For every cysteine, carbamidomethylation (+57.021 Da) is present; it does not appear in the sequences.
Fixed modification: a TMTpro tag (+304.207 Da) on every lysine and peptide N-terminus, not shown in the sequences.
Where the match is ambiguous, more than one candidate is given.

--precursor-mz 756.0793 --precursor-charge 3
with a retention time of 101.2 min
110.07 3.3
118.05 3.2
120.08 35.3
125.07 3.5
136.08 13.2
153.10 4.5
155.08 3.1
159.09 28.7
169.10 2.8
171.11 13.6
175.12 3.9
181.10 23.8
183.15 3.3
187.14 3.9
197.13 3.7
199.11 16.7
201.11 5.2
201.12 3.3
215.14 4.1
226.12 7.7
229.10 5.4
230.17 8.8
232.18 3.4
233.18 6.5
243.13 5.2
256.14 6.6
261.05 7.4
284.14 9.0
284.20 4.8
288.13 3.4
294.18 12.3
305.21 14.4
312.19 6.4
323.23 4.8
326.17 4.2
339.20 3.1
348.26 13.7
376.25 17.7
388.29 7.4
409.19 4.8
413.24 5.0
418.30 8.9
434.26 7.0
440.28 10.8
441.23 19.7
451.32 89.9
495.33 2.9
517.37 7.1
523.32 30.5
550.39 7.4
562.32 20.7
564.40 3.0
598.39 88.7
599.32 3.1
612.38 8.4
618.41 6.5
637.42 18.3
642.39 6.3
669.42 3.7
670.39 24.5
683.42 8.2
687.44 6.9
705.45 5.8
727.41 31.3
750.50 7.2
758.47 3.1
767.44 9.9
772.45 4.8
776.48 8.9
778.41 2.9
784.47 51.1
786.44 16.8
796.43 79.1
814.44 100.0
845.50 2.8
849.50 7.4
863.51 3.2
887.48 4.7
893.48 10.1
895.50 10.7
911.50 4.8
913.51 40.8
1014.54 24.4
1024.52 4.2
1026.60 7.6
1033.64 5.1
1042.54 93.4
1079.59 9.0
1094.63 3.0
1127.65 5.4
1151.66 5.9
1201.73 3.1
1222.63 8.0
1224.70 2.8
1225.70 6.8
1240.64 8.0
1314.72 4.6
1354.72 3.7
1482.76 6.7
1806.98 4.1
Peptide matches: {"AFFGSPMPTIEWFK": "near certain"}
Modifications: only the fixed ones
Chemical formula: C98[13C]14H162N18[15N]4O25S
Calculated mass: 2265.2153 Da
Precursor mass error: +0.3 ppm
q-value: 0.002
Neutral mass: 2265.216 Da
Specificity: one end was not made by the enzyme
Annotation: {"immonium F": 120.08, "immonium W": 159.09, "int PT-CO": 171.11, "int PT-H2O": 181.10, "int TI-CO": 187.14, "int TI-H2O": 197.13, "int PT": 199.11, "int PM-CO": 201.11, "int TI": 215.14, "int PM": 229.10, "int IE": 243.13, "int PTI-H2O": 294.18, "intact tag": 305.21, "int PTI": 312.19, "a1": 348.26, "b1": 376.25, "int PTIE": 441.23, "y1": 451.32, "a2": 495.33, "b2": 523.32, "y2": 598.39, "a3": 642.39, "b3": 670.39, "b4": 727.41, "y3-NH3": 767.44, "y3": 784.47, "a5": 786.44, "b5-H2O": 796.43, "b5": 814.44, "b6-H2O": 893.48, "y4-H2O": 895.50, "b6": 911.50, "y4": 913.51, "a7": 1014.54, "b7-H2O": 1024.52, "y5": 1026.60, "b7": 1042.54, "y6": 1127.65, "b9-H2O": 1222.63, "y7": 1224.70, "b9": 1240.64, "b11": 1482.76}

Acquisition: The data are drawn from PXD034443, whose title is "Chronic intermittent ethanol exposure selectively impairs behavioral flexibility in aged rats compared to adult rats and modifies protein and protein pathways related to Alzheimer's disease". The sample is from Rattus norvegicus. Recorded for this sample: material: hippocampus; time: aged (70 weeks old at start); tmt mix: ethanol gavage and water gavage rats; fraction: 23. Protein cleavage by trypsin. Data acquired on Q Exactive HF.